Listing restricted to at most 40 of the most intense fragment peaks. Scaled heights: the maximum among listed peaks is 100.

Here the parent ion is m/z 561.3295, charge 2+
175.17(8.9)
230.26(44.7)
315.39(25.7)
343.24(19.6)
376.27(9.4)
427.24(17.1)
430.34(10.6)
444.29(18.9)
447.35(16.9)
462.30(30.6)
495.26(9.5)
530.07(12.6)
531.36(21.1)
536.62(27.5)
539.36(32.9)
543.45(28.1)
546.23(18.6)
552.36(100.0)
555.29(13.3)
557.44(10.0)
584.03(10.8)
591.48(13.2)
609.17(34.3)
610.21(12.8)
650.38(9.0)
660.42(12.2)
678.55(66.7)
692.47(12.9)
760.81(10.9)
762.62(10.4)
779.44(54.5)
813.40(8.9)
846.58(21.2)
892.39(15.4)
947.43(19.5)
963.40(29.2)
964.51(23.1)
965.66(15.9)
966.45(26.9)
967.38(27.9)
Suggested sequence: [TMT6plex]-LSTFPATR
P(correct): 99%
Molecular formula: C48[13C]4H85N12[15N]O14; Calculated mass: 1120.6443 Da; Cleavages seen: 6 of 7; Observed mass: 1120.644 Da
Annotated peaks:
| m/z | ion |
|---|---|
| 175.17 | y1+ |
| 315.39 | a1+ |
| 343.24 | b1+ |
| 427.24 | y4-NH3+ |
| 430.34 | b2+ |
| 444.29 | y4+ |
| 531.36 | b3+ |
| 552.36 | parent-H2O++ |
| 591.48 | y5+ |
| 660.42 | b4-H2O+ |
| 678.55 | b4+ |
| 692.47 | y6+ |
| 779.44 | y7+ |
| 846.58 | b6+ |
| 947.43 | b7+ |

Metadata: Organisms in this study: Homo sapiens and Mus musculus. Sample details: material: sorted blood reticulocytes; method: TMT multiplexed, SPS-MS3 with FAIMS; fraction: BPRP fraction 12. The protease here was trypsin. Method used for fragmentation: CID. Fragments were measured at unit resolution, so match them within 0.5 m/z.